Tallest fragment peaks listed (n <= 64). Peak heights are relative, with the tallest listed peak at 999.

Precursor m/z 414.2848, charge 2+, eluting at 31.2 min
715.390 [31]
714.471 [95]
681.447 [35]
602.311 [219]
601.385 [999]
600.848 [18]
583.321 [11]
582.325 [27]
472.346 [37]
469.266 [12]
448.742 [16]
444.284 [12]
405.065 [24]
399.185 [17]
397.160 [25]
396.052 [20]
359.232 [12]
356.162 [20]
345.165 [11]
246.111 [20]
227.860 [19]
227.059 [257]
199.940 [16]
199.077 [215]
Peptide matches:
  IIELLVK - 0.80
  another sequence or form - 0.20
Peak assignments:
601.385 y5
714.471 y6
472.346 y4
681.447 b6

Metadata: The study asks which serum proteins travel with IgA1 in circulating immune complexes in IgA nephropathy. Serum IgA1 from patients and healthy controls was purified and separated by size exclusion chromatography into three molecular forms: immune complexes, polymeric IgA1 and monomeric IgA1. Each form was proteolytically digested and its proteome profiled by LC-MS. Experimental condition: organism: Homo sapiens; material: blood serum; extract: polymeric IgA1 fraction. Digested with trypsin. Analysis was carried out on LTQ Orbitrap Velos.